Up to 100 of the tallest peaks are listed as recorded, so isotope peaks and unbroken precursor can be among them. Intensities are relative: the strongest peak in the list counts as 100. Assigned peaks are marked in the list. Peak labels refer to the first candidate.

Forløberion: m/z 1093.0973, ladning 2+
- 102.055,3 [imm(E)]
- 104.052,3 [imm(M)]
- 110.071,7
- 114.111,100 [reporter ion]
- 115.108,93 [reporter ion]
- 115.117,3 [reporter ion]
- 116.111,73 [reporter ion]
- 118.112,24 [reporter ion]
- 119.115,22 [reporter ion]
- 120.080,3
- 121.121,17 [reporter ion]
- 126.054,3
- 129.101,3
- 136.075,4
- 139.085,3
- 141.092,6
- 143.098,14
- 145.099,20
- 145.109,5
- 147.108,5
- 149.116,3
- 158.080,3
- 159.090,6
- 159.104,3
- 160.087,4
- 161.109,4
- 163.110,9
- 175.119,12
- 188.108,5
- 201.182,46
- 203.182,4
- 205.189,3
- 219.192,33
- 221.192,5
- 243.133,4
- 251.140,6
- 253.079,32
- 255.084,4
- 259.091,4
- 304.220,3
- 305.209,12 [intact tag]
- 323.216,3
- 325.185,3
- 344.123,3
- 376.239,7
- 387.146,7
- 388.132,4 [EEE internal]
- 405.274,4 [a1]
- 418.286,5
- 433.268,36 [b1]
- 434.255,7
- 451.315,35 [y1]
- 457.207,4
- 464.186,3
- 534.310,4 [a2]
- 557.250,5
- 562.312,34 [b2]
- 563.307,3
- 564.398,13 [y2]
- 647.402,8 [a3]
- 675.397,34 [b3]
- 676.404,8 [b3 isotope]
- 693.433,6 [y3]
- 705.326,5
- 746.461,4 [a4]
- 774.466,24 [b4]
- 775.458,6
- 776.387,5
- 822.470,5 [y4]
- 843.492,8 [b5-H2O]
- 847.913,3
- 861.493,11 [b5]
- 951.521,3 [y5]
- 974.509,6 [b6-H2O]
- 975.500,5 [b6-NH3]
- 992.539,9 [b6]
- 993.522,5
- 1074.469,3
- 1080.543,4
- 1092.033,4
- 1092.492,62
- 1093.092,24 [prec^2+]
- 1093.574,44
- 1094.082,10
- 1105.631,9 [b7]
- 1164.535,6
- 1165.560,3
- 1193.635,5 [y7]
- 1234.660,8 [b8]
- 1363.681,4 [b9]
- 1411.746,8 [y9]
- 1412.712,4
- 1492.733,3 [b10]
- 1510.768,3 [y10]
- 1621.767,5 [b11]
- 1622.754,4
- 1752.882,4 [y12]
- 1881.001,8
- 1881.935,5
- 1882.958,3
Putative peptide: [iTRAQ8plex]-QELVSMLEEEELK[iTRAQ8plex] [99%]
Modified residues: an iTRAQ 8-plex tag on the N-terminus and an iTRAQ 8-plex tag on K13 | Molecular formula: C81[13C]14H161N21[15N]2O32S | Calculated mass: 2184.1809 Da | Mass error: -0.4 ppm | Backbone bonds with an ion: 12 of 12 | From protein: ADP-ribosylation factor-like protein 1 (C7M84_000924, A0A3R7PAR2) | Position in protein: 129-141 | Organism: Penaeus vannamei

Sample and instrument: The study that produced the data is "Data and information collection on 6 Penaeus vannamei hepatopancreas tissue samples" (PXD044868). The sample under study is from Penaeus vannamei. Sample conditions: material: hepatopancreas; treatment: white spot syndrome virus infection; time: 12 h post infection. The peptides come from proteins digested with trypsin. Spectra were acquired on Q Exactive HF.